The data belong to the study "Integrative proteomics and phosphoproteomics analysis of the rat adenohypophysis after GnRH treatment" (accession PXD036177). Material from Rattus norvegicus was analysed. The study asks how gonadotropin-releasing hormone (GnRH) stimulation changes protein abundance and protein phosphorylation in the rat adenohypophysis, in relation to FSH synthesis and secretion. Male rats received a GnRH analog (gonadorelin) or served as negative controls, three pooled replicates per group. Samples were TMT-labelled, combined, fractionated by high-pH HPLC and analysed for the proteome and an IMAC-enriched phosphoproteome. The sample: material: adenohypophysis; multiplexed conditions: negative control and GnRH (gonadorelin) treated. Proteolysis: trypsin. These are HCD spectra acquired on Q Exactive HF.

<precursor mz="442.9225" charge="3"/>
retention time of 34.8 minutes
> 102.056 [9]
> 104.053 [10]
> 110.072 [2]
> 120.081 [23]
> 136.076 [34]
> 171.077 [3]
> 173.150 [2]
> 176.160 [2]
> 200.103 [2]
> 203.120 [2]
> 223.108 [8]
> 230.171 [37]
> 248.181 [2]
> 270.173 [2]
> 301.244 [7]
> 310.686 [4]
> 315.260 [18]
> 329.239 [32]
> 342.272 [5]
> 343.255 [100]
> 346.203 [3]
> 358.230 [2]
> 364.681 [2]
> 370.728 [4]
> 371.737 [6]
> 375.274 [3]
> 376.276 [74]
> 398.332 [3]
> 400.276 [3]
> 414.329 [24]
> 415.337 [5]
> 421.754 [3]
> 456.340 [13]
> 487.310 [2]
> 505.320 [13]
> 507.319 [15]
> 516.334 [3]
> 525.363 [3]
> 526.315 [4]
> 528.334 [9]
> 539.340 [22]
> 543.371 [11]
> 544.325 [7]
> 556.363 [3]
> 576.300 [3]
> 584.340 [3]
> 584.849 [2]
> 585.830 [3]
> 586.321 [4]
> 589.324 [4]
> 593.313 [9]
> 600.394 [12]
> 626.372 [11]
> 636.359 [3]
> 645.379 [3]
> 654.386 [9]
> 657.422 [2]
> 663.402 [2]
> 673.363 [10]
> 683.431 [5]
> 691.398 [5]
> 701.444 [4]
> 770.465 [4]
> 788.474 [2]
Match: (tmt)-VNTEFMK(tmt)
Certainty: highly likely, 90%
Chemical formula: C54[13C]8H101N11[15N]2O16S
Error: +2.8 ppm
Share of listed intensity explained: 38%
Protein: Tripeptidyl-peptidase 1 (Tpp1, Q9EQV6)
Species: Rattus norvegicus
Precursor neutral mass: 1325.746 Da
Fragment ions:
376.276 y(1)
230.171 intact tag
329.239 b(1)
120.081 Imm-F
507.319 y(2)
104.053 Imm-M
673.363 b(4)
654.386 y(3)
102.056 Imm-E
544.325 b(3)
301.244 a(1)
526.315 b(3)-H2O
645.379 a(4)
516.334 a(3)